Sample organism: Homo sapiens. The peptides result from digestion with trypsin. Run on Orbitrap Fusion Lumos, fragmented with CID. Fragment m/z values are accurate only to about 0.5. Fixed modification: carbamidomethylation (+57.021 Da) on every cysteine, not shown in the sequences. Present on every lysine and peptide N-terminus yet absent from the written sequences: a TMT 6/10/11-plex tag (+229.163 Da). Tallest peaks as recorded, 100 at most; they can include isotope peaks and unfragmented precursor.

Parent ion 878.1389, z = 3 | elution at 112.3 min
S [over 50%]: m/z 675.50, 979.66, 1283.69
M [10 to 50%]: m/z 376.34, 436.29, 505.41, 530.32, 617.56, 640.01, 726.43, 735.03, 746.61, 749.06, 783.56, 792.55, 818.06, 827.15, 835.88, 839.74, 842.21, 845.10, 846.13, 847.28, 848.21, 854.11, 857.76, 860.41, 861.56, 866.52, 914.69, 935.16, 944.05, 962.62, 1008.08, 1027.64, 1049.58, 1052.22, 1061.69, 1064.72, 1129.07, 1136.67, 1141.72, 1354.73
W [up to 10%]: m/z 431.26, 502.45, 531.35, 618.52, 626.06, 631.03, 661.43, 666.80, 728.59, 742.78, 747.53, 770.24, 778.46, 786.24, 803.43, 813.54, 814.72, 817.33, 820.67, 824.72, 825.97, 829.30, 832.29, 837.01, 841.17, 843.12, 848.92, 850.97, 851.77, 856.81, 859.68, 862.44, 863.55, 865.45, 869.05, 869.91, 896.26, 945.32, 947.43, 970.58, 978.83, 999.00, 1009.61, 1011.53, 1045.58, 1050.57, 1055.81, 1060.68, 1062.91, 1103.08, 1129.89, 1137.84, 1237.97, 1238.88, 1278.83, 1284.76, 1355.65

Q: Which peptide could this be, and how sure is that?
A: SNVPVSTINHAFSSSEAGIEK
Certainty: firm, 99%
Not ruled out: none in contention

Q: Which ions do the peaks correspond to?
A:
675.50 y4
979.66 b17++
1283.69 y10
746.61 y5 or y12++
1136.67 y9
749.06 b12++
640.01 b10++
1354.73 y11
944.05 b16++
1141.72 b9
505.41 y2
1129.07 b20++
1049.58 y8
962.62 y7
376.34 y1
1008.08 b18++
935.16 b16-H2O++
1064.72 b19++
530.32 b3
792.55 b13++
827.15 b14-H2O++
783.56 b13-H2O++
726.43 b5
1052.22 y18++
914.69 b7
735.03 y19+++
835.88 b14++
1027.64 b8
1137.84 y9 13C
803.43 y13++
728.59 y5-H2O
531.35 b3 13C
1284.76 y10 13C
431.26 b2
1009.61 b8-H2O
502.45 a3
1278.83 b10
1355.65 y11 13C
813.54 b6
1050.57 y8 13C